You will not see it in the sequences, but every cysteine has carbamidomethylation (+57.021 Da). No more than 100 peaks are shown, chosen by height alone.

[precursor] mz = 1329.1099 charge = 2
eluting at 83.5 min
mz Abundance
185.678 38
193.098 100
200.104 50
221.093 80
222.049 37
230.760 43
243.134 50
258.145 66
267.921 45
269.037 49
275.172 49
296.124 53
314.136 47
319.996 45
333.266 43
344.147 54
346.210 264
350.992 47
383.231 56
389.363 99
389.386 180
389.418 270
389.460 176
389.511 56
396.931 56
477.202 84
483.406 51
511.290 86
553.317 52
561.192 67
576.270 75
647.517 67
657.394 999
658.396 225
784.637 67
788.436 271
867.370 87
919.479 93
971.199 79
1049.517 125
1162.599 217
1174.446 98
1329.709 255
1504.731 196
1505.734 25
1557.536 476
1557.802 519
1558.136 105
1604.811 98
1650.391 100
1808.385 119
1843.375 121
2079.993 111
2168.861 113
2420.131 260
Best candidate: GYENNPDTYVDEVIEMMPTIAQK, probability 0.90
Modifications: none; Elemental formula: C115H177N27O41S2; Calculated mass: 2656.2037 Da; Mass error: +0.6 ppm; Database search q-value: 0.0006; Order taken from the database: G1-Y2, E3-N5, P6-V10, D11-E15, P18-I20, Q22-K23
Peak annotations: 657.394 = y6, 788.436 = y7, 346.210 = y3, 658.396 = y6 iso1, 1504.731 = y13, 2079.993 = y18, 193.098 = a2, 919.479 = y8, 511.290 = int PTIAQ, 477.202 = int PDTY, 221.093 = b2, 576.270 = int PDTYV, 561.192 = b5-NH3, 258.145 = y2-NH3, 383.231 = int PTIA, 344.147 = int VDE, 296.124 = int PDT-H2O, 275.172 = y2, 314.136 = int PDT, 1505.734 = y13 iso1

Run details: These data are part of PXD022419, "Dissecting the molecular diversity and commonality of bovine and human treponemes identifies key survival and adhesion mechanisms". Recorded for this sample: organism: Treponema phagedenis; material: cell pellet. Proteins were proteolysed with trypsin. Mass spectrometer used: Q Exactive.